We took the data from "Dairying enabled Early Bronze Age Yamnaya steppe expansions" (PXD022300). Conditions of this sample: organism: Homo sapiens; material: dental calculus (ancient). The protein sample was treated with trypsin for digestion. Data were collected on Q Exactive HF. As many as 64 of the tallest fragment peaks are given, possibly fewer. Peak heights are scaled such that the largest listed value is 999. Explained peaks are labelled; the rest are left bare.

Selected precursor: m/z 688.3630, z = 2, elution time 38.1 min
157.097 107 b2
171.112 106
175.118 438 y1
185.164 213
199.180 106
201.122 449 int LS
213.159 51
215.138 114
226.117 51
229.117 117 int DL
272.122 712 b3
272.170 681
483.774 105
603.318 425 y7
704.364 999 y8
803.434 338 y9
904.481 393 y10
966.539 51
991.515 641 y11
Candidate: GVDLSTVTGTGVGGR [0.99]
Elemental formula: C56H98N18O22; Precursor error: +0.8 ppm; Backbone bonds with an ion: 8 of 14; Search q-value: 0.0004; Observed mass: 1374.711 Da; Residues the ladder does not order: G1-V2, G9-G14